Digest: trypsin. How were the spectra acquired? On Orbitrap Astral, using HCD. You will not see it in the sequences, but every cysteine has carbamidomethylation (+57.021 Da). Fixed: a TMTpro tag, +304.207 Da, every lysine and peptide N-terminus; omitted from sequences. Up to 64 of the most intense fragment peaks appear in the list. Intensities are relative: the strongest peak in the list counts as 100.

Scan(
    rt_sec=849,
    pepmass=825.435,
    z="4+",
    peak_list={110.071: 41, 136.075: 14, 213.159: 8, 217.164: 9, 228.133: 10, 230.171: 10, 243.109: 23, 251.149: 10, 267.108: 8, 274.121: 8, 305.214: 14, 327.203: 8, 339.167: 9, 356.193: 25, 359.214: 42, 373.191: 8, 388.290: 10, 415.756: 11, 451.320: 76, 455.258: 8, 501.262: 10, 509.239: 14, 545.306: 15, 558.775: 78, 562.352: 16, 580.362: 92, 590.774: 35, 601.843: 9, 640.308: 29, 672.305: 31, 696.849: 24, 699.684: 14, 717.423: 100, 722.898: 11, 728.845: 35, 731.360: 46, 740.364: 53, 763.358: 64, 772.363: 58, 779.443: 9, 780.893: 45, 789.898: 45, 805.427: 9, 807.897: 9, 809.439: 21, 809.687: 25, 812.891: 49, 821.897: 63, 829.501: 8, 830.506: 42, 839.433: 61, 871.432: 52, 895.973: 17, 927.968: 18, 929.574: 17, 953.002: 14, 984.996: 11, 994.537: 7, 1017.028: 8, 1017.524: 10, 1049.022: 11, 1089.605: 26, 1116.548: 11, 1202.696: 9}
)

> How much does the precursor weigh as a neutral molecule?
From (m/z − 1.00728) × 4 we get 3297.711 Da.

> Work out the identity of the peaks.
110.071: imm. H, 136.075: imm. Y, 213.159: internal-VL, 228.133: internal-LN, 243.109: internal-NQ, 251.149: internal-LH, 267.108: internal-HE, 274.121: internal-LC, 305.214: cleaved tag, 327.203: internal-VLN, 356.193: internal-LNQ, 359.214: y3^2+, 373.191: internal-LCV, 415.756: y4^2+, 451.320: y1, 455.258: internal-VLNQ, 545.306: y6^2+, 562.352: y2-H2O, 580.362: y2, 590.774: b7^2+, 601.843: y7^2+, 672.305: b8^2+, 717.423: y3, 722.898: y9^2+, 728.845: b9^2+, 763.358: b10-H2O^2+, 772.363: b10^2+, 779.443: y10^2+, 809.439: prec-CH4SO^4+, 809.687: prec-CH4SO^4+ isotope, 812.891: b11-H2O^2+, 821.897: b11^2+, 830.506: y4, 871.432: b12^2+, 927.968: b13^2+, 929.574: y5, 984.996: b14^2+, 1049.022: b15^2+, 1089.605: y6, 1116.548: b7-CH4SO, 1202.696: y7

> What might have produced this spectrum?
RM[Oxidation]PCAEDYLSVVLNQLCVLHEK
Reliability: secure, 99%
Could also be: n/a

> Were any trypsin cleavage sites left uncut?
1, after R1.

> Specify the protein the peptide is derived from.
Albumin (ALB, P02768), residues 469 to 490.